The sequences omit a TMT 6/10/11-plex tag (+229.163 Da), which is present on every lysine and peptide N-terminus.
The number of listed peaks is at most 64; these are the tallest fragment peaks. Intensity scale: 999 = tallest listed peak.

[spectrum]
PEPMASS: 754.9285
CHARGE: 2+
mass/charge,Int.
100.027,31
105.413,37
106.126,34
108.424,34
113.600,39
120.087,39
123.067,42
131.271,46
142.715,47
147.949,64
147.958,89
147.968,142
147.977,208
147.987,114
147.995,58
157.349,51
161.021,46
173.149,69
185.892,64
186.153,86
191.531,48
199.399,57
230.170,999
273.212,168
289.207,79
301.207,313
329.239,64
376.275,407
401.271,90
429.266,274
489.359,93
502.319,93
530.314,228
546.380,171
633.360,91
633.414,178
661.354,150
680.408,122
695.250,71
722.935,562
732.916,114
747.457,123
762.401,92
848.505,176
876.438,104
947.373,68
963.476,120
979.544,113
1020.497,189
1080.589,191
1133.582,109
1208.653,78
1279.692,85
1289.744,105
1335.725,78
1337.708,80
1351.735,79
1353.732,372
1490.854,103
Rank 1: AQTMTNSGIK [0.99]
Modified residues: only the fixed ones
Chemical formula: C58[13C]8H115N15[15N]2O20S
Theoretical neutral mass: 1507.8434 Da
Error: -0.6 ppm
Intensity explained: 57%
Cleavages seen: 9 of 9
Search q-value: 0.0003
Protein match: Aminoacyl tRNA synthetase complex interacting multifunctional protein 1 (AIMP1, A0A8C0TB88)
Location: 312-321
Neutral mass: 1507.842 Da
Order not fixed by the main ion series: none
Assigned peaks: 230.170 is intact tag | 273.212 is a1+ | 301.207 is b1+ | 376.275 is y1+ | 401.271 is a2+ | 429.266 is b2+ | 489.359 is y2+ | 502.319 is a3+ | 530.314 is b3+ | 546.380 is y3+ | 633.360 is a4+ | 633.414 is y4+ | 661.354 is b4+ | 747.457 is y5+ | 762.401 is b5+ | 848.505 is y6+ | 876.438 is b6+ | 963.476 is b7+ | 979.544 is y7+ | 1020.497 is b8+ | 1080.589 is y8+ | 1133.582 is b9+ | 1208.653 is y9+

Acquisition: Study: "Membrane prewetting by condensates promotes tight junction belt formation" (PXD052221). Sample source (organism): Canis lupus familiaris. The sample was digested using trypsin. Instrument used: Orbitrap Fusion Lumos.